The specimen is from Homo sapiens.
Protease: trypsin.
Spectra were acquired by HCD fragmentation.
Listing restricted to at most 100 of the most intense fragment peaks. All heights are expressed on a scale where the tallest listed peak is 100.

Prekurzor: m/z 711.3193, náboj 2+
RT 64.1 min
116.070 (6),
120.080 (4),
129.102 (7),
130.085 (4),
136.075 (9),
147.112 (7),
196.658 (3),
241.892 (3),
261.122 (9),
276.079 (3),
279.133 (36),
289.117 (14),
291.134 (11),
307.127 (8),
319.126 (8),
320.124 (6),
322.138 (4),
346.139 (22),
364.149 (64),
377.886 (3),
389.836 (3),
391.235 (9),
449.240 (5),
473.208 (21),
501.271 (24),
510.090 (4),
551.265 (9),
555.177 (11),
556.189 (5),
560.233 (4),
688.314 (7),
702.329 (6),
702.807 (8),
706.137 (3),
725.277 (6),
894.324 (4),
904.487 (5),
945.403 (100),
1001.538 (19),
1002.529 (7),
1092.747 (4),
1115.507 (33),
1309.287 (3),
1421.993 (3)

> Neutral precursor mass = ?
The m/z less the proton mass (1.00728), all multiplied by 2, is 1420.624 Da.

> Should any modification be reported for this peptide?
Yes. The peptide carries the following: acetylation on the N-terminus, carbamidomethylation on C6 and carbamidomethylation on C8.

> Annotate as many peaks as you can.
{"y1": 147.112, "y3": 391.235, "y4": 551.265, "y5": 688.314, "y7": 945.403, "y7^2+": 473.208, "y9": 1115.507, "b2": 307.127, "b3": 364.149, "y1-H2O": 129.102, "y1-NH3": 130.085, "b2-H2O": 289.117, "b3-H2O": 346.139, "a1": 116.070, "a2": 279.133, "p-NH3^2+": 702.807, "int(PC(+57.02)HC(+57.02))": 555.177, "F immonium": 120.080, "Y immonium": 136.075}

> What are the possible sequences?
(+42.01)-TYGLPC(+57.02)HC(+57.02)PFK
Certainty: secure, 99%

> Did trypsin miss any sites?
None.

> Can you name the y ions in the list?
y1, y3, y4, y5, y7 and y9.

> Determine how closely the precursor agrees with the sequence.
Compared with the calculated m/z (711.3207), the error amounts to -1.9 ppm.